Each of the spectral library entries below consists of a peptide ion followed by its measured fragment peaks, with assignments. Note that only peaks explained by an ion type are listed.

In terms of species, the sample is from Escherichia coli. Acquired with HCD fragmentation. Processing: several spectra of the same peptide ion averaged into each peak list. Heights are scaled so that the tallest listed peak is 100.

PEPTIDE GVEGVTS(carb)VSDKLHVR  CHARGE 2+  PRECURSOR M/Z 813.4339
129.103=100(a2) 157.097=87(b2) 175.120=46(y1) 258.145=26(a3) 268.129=15(b3-H2O)
274.187=28(y2) 325.151=15(b4-H2O) 343.161=63(b4) 411.247=49(y3) 414.236=58(a5)
442.228=21(b5) 524.332=25(y4) 592.826=17(y10++) 652.429=34(y5) 854.486=63(y7)
953.554=31(y8) 1066.567=34(y9-NH3) 1067.553=14(y9-NH3 isotope) 1083.592=49(y9) 1167.611=58(y10-NH3)
1184.640=93(y10)
Conf.: confident, 99%

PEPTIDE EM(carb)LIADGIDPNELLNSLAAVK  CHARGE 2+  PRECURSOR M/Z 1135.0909
102.055=16(a1) 129.102=20(y1-H2O) 130.086=7(y1-NH3) 147.112=12(y1) 173.128=6(int(SL-CO))
183.112=7(int(SL-H2O)) 185.092=64(int(DP-CO)) 187.071=5(int(AD)) 201.123=9(int(SL)) 212.102=22(int(PN))
213.086=7(int(DP)) 215.139=5(int(EL-CO)) 228.134=6(int(LN)) 229.118=6(int(ID)) 243.133=6(int(EL))
246.181=6(y2) 260.142=9(int(M(carb)L-CO)) 276.100=9(a2) 286.085=100(b2-H2O) 288.136=9(int(M(carb)L))
300.155=5(int(IAD)) 304.095=97(b2) 317.218=10(y3) 341.145=24(int(PNE)) 388.254=9(y4)
399.168=49(b3-H2O) 401.164=6(int(DGID)) 417.179=45(b3) 454.228=20(int(PNEL)) 456.171=12(int(DPNE))
501.338=5(y5) 567.313=9(int(PNELL)) 588.370=9(y6) 702.413=10(y7) 815.495=8(y8)
1268.718=13(y12)
Conf.: confident, 99%

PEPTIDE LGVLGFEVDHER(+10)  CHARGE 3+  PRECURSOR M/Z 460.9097
102.055=8(Imm-E) 110.071=27(Imm-H) 120.081=100(Imm-F) 129.102=34(int(GV-CO)) 143.117=11(a2)
157.097=6(int(GV)) 171.112=20(b2) 177.102=42(int(GF-CO)) 185.127=40(y1) 185.164=10(int(VL-CO))
205.097=16(int(GF)) 213.159=2(int(VL)) 225.098=3(int(DH-CO)) 226.117=4(y3++) 249.123=7(int(FE-CO))
253.092=10(int(DH)) 267.108=7(int(HE)) 277.117=7(int(FE)) 314.169=11(y2) 334.138=4(int(GFE))
382.134=4(int(DHE)) 388.681=5(y6-H2O++) 433.204=8(int(GFEV)) 451.227=70(y3) 566.254=23(y4)
665.322=27(y5) 776.351=7(y6-H2O) 794.364=24(y6) 941.430=6(y7) 998.454=20(y8)
1111.535=4(y9)
Conf.: confident, 99%

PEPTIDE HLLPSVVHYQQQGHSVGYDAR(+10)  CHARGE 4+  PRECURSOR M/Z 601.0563
101.071=5(Imm-Q) 110.071=100(Imm-H) 129.102=22(int(VG-CO)) 136.075=13(Imm-Y) 157.097=2(int(VG))
167.081=4(int(PS-H2O)) 185.092=5(int(PS)) 185.127=12(y1) 186.087=2(int(QG)) 223.155=20(a2)
237.134=4(int(VH)) 251.150=24(b2) 256.164=42(y2) 266.148=4(int(PSV-H2O)) 273.134=4(int(HY-CO))
284.159=5(int(PSV)) 292.128=2(int(YQ)) 301.129=5(int(HY)) 346.223=20(b3-H2O) 364.233=7(b3)
520.287=2(int(PSVVH)) 591.274=9(y5) 690.343=6(y6) 746.451=3(b7) 777.374=13(y7)
914.432=2(y8) 971.455=4(y9)
Conf.: confident, 99%